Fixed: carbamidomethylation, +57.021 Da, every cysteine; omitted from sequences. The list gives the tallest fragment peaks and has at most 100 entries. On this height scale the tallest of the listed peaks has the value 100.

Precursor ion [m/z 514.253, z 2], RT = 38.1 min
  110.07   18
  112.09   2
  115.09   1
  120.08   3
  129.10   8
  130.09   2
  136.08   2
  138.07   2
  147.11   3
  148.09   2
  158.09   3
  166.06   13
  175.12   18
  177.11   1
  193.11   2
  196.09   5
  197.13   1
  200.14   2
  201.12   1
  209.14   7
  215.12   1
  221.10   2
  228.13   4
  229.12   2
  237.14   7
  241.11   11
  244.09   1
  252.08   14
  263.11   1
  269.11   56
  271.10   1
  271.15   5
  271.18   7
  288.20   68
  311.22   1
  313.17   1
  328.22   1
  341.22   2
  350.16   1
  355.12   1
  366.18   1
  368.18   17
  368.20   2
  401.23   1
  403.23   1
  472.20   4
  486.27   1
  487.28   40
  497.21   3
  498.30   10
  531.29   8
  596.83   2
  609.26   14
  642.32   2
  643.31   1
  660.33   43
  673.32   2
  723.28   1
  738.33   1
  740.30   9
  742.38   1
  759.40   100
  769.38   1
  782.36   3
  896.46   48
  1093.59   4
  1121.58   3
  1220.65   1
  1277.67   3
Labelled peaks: y1 175.12, y2 288.20, y3 403.23, y4 531.29, y5 660.33, y6 759.40, y7 896.46, b2 269.11, b3 368.18, b4 497.21, b6 740.30, y1-NH3 158.09, y2-NH3 271.18, y5-H2O 642.32, y5-NH3 643.31, y6-NH3 742.38, b3-H2O 350.16, b6-NH3 723.28, a2 241.11, VE-CO internal 201.12, HV-CO internal 209.14, VE internal 229.12, HV internal 237.14, QD internal 244.09, HVE internal 366.18, VEQD internal 472.20, H immonium 110.07, R-NH3 immonium 112.09
Shortlist: {"MHVEQDIR": "99%"}
Modifications: none; Monoisotopic mass: 1026.4917 Da; Intensity explained: 72%; Precursor neutral mass: 1026.491 Da; Order not shown by the fragments: none

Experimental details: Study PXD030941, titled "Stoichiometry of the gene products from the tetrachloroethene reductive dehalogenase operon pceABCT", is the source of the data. Proteins were subjected to digestion with trypsin. Instrument | Orbitrap Exploris 480.